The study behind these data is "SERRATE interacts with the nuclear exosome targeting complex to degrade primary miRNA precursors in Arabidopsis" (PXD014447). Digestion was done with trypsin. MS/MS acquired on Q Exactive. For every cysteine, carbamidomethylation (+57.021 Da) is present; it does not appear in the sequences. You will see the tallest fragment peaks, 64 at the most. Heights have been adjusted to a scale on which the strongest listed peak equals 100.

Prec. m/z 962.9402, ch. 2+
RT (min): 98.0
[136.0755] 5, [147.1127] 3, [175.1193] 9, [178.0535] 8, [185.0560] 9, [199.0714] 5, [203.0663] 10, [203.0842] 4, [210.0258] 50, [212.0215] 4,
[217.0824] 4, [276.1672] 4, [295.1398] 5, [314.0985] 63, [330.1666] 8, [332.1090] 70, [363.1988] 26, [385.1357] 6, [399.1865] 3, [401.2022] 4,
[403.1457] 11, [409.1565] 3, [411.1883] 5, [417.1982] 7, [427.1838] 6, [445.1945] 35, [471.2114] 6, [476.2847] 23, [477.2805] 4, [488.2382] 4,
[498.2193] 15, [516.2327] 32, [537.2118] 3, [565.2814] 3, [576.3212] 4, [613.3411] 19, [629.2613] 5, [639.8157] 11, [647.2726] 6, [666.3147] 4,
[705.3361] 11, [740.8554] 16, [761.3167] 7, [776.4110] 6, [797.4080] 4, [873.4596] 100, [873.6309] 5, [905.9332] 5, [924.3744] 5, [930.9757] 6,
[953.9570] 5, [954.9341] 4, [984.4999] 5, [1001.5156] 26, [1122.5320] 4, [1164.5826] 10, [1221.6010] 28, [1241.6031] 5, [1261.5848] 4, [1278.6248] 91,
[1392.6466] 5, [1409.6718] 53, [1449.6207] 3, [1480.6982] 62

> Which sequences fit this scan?
  DSEIAMGGYQPYHLSTR, good, 90%

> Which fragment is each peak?
m/z 175.1193: y1
m/z 276.1672: y2
m/z 363.1988: y3
m/z 476.2847: y4
m/z 613.3411: y5
m/z 776.4110: y6
m/z 873.4596: y7
m/z 1001.5156: y8
m/z 1164.5826: y9
m/z 1221.6010: y10
m/z 1278.6248: y11
m/z 639.8157: y11²⁺
m/z 1409.6718: y12
m/z 705.3361: y12²⁺
m/z 1480.6982: y13
m/z 740.8554: y13²⁺
m/z 797.4080: y14²⁺
m/z 203.0663: b2
m/z 332.1090: b3
m/z 445.1945: b4
m/z 516.2327: b5
m/z 647.2726: b6
m/z 761.3167: b8
m/z 924.3744: b9
m/z 1449.6207: b13
m/z 984.4999: y8-NH3
m/z 1261.5848: y11-NH3
m/z 1392.6466: y12-NH3
m/z 185.0560: b2-H2O
m/z 314.0985: b3-H2O
m/z 427.1838: b4-H2O
m/z 498.2193: b5-H2O
m/z 629.2613: b6-H2O
m/z 417.1982: a4
m/z 488.2382: a5
m/z 199.0714: int. SE-H2O
m/z 203.0842: int. AM
m/z 217.0824: int. SE
m/z 330.1666: int. SEI
m/z 401.2022: int. SEIA
m/z 409.1565: int. MGGY
m/z 136.0755: immonium Y